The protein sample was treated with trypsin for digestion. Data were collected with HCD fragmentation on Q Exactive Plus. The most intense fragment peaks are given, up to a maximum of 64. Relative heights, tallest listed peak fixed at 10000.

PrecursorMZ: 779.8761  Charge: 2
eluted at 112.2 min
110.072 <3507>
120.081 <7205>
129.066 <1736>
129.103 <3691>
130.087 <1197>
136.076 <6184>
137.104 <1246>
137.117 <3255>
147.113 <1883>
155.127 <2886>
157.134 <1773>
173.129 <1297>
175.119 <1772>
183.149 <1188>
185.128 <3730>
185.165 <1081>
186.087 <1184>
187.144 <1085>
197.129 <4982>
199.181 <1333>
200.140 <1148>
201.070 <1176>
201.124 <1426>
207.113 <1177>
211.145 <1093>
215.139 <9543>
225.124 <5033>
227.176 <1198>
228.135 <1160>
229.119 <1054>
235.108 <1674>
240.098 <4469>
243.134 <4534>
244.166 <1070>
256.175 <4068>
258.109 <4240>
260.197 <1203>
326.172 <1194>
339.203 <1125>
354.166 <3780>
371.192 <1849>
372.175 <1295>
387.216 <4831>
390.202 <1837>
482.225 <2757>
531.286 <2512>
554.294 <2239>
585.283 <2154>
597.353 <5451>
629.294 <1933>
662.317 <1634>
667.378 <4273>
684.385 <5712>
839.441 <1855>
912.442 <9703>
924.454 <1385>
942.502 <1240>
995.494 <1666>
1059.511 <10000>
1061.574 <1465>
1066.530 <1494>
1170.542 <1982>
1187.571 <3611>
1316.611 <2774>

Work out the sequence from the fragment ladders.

In neutral form, the 2+ precursor at m/z 779.8761 has a mass of 1557.738 Da.

y ions: C-terminus first, starting mass water plus a proton (19.018):
y1 155.127: +136.109 = K(+8.01)
y2 256.175: +101.048 = T
y3 387.216: +131.041 = M
y5 597.353: +210.137 = a gap that could be L/I + P
y6 684.385: +87.032 = S
y7 912.442: +228.057 = C(+125.05)
y8 1059.511: +147.069 = F
y9 1187.571: +128.060 = Q
y10 1316.611: +129.040 = E
Beyond the last y ion, up to the whole peptide (MH+): 242.13 = a gap that could be E + L/I, or K + N

b series (read from the N-terminus; start 1.007, a proton):
b2 243.134: +242.127 = a gap that could be E + L/I, or K + N
b3 372.175: +129.041 = E

That gives [gap 242.127]EQFC(nem)S[gap 210.137]MTK(+8); these steps do not settle the rest.

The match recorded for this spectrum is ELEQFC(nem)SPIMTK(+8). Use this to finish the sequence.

Gap 242.127 -> EL (242.127)
Gap 210.137 -> PI (210.137)
Total: 1557.730 Da calculated, 1557.738 Da from the precursor.

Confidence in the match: confident
Explained peaks: 155.127 = y1 +K(+8); 256.175 = y2 +T; 387.216 = y3 +M; 597.353 = y5 +PI; 684.385 = y6 +S; 912.442 = y7 +C(nem); 1059.511 = y8 +F; 1187.571 = y9 +Q; 1316.611 = y10 +E; 243.134 = b2 +EL; 372.175 = b3 +E; 137.117 = y1-H2O; 1170.542 = y9-NH3; 585.283 = y9-H2O²⁺; 225.124 = b2-H2O; 354.166 = b3-H2O; 482.225 = b4-H2O; 629.294 = b5-H2O; 215.139 = a2; 183.149 = internal PI-CO; 211.145 = internal PI; 240.098 = internal EQ-H2O; 258.109 = internal EQ; 371.192 = internal LEQ; 120.081 = imm. F